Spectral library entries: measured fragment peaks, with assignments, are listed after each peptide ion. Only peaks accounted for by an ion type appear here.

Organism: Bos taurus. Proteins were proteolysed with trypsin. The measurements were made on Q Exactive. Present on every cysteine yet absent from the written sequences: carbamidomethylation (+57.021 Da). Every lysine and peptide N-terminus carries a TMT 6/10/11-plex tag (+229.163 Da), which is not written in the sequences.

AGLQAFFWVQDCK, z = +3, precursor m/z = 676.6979
101.071 98 immonium Q
120.081 999 immonium F
133.043 65 immonium C(cam)
159.091 812 immonium W
228.134 64 internal-VQ
230.170 467 tag ion
358.228 42 b2
376.275 430 y1
381.195 47 y4-H2O++
471.311 98 b3
536.307 267 y2
599.372 213 b4
651.332 218 y3
670.409 352 b5
762.360 72 y4-NH3
779.390 244 y4
789.476 68 a6
817.475 367 b6
878.459 122 y5
936.545 45 a7
964.543 249 b7
1064.537 38 y6
Assignment confidence: 99%

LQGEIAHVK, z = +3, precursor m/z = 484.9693
102.055 85 immonium E
110.071 999 immonium H
181.108 34 internal-AH-CO
187.071 22 internal-GE
209.104 71 internal-AH
209.139 69 internal-HV-CO
230.170 429 tag ion
237.135 48 internal-HV
306.705 245 y3++
315.258 42 a1
342.222 36 y4++
343.254 90 b1
376.275 545 y1
471.313 94 b2
475.344 512 y2
489.780 38 b7++
528.333 112 b3
612.403 140 y3
629.382 105 a4
657.376 467 b4
683.441 76 y4
742.464 46 a5
770.461 197 b5
813.503 66 a6
841.498 232 b6
Assignment confidence: 99%

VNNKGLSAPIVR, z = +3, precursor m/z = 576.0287
158.092 48 y1-NH3
175.119 437 y1
230.170 999 tag ion
257.161 57 y2-NH3
301.243 64 a1
329.238 74 b1
484.324 57 y4
486.307 89 b5++
542.849 56 b6++
570.349 65 precursor-NH3+++
586.362 128 b7++
621.882 185 b8++
642.397 66 y6
699.425 107 y11++
726.949 102 b10++
812.503 69 y8
Assignment confidence: 99%

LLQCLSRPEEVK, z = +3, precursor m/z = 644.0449
102.055 107 immonium E
112.087 50 immonium R-NH3
133.043 92 immonium C(cam)
230.170 999 tag ion
315.259 93 a1
343.255 139 b1
376.276 492 y1
456.338 77 b2
475.343 94 y2
550.824 79 b7++
584.397 88 b3
604.384 59 y3
638.041 41 precursor-H2O+++
744.421 65 b4
794.438 118 y11++
830.483 181 y5
Assignment confidence: 99%